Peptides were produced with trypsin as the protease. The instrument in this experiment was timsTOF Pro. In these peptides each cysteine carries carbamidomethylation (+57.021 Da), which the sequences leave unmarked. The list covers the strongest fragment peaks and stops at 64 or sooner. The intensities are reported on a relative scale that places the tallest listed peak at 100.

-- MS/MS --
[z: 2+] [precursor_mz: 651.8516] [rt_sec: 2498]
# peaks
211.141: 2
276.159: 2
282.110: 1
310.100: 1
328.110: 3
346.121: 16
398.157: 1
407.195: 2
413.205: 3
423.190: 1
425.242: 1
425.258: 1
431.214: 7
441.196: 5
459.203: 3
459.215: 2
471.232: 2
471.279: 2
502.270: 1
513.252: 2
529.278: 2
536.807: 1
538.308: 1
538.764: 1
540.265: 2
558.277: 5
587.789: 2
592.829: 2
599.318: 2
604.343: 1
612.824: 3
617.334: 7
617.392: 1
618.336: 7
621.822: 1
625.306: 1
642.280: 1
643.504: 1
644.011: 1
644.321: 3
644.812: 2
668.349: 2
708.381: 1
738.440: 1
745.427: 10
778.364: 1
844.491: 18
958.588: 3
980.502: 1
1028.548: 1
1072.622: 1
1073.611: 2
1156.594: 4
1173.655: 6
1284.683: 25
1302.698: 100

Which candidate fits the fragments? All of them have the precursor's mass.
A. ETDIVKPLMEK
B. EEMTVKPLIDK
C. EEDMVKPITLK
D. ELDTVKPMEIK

A = ETDIVKPLMEK. b and y ions matched in the spectrum: 12 for A, 2 for B, 2 for C and 7 for D.

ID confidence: very high
Ion assignments:
  1302.698 precursor
  844.491 y7
  346.121 b3
  745.427 y6
  617.334 y5
  431.214 a4
  1173.655 y10
  441.196 b4-H2O
  558.277 b5
  1156.594 b10
  328.110 b3-H2O
  459.203 b4
  407.195 y3
  540.265 b5-H2O
  668.349 b6-H2O
  276.159 y2
  599.318 y5-H2O
  1072.622 y9
  536.807 y9(2+)
  502.270 y4-H2O